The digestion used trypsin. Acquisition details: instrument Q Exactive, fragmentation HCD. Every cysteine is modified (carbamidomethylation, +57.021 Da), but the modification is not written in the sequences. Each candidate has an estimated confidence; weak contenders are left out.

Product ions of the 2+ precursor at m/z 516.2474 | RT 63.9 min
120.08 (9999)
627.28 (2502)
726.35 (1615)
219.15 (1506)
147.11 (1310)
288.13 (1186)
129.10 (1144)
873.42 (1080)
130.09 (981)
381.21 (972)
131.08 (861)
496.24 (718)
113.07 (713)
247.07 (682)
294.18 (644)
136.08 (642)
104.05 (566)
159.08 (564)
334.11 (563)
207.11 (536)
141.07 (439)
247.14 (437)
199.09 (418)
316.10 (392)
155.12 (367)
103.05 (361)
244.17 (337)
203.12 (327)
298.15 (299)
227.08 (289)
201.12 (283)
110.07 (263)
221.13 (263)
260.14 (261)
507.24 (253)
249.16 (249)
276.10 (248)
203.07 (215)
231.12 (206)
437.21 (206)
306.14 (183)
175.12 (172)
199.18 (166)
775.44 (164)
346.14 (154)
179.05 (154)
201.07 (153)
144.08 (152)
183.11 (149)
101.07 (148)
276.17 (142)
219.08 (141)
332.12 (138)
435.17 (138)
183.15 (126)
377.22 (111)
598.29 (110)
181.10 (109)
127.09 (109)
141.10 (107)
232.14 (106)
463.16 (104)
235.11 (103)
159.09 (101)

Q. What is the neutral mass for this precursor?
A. Evaluating 2 × (m/z − 1.00728) gives 1030.480 Da.

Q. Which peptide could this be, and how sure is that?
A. GTFVMDSFK
P(correct): 0.99

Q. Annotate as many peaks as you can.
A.
| m/z | ion |
|---|---|
| 120.08 | F immonium |
| 627.28 | y5 |
| 726.35 | y6 |
| 219.15 | int. FV-28 |
| 147.11 | y1 |
| 288.13 | b3-18 |
| 129.10 | y1-18 |
| 873.42 | y7 |
| 130.09 | y1-17 |
| 381.21 | y3 |
| 131.08 | a2 |
| 496.24 | y4 |
| 247.07 | int. MD |
| 294.18 | y2 |
| 104.05 | M immonium |
| 159.08 | b2 |
| 334.11 | int. MDS |
| 207.11 | int. SF-28 |
| 141.07 | b2-18 |
| 247.14 | int. FV |
| 316.10 | int. MDS-18 |
| 203.12 | int. VM-28 |
| 507.24 | prec-18^2 |
| 203.07 | int. DS |
| 231.12 | int. VM |
| 437.21 | y7^2 |
| 306.14 | b3 |
| 346.14 | int. VMD |
| 276.17 | y2-18 |
| 219.08 | int. MD-28 |
| 235.11 | int. SF |

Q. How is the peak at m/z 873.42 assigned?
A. Peak at m/z 873.42, assigned y7: the last 7 residues (FVMDSFK), charge 1+.

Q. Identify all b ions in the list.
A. b2 and b3.

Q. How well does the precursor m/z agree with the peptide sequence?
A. Theoretical m/z = 516.2470, thus error = +0.9 ppm.

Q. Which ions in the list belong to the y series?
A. y1, y2, y3, y4, y5, y6 and y7.